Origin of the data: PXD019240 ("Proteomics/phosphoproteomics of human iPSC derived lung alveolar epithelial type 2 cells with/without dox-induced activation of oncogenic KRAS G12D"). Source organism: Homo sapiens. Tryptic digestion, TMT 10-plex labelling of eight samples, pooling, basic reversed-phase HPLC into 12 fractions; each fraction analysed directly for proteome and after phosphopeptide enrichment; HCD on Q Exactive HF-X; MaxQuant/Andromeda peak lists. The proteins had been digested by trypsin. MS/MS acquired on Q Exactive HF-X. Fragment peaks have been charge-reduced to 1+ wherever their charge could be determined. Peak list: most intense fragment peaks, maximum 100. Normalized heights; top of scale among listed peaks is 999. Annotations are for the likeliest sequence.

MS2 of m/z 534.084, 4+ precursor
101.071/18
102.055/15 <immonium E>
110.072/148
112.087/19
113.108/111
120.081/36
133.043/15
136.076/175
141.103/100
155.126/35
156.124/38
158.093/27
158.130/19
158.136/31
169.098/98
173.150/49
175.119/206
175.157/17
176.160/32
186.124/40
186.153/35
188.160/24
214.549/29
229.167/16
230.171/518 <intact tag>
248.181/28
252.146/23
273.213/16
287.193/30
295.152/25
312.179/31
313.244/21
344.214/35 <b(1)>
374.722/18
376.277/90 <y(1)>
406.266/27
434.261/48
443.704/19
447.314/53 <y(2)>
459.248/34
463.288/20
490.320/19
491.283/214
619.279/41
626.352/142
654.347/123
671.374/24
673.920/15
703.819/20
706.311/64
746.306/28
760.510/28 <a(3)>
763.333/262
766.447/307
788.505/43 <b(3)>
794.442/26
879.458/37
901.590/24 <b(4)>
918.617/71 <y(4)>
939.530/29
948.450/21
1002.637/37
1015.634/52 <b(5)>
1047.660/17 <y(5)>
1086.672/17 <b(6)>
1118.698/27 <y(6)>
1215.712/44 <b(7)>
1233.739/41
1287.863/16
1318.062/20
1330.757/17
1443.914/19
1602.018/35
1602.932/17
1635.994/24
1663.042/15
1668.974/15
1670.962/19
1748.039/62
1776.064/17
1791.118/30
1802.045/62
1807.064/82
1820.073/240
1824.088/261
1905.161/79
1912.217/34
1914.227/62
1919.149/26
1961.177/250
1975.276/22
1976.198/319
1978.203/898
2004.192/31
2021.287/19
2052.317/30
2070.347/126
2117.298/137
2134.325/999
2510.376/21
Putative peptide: (tmt)-NSK(tmt)INAENK(tmt)AK(tmt) (confidence 90%)
Modifications: a TMT 6/10/11-plex tag on the N-terminus, a TMT 6/10/11-plex tag on K3, a TMT 6/10/11-plex tag on K9 and a TMT 6/10/11-plex tag on K11; Monoisotopic mass: 2132.3089 Da; Matched intensity: 13%; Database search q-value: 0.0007; From protein: G2/mitotic-specific cyclin-B1 (CCNB1, P14635); Position in protein: 8-18; Species: Homo sapiens; Precursor neutral mass: 2132.307 Da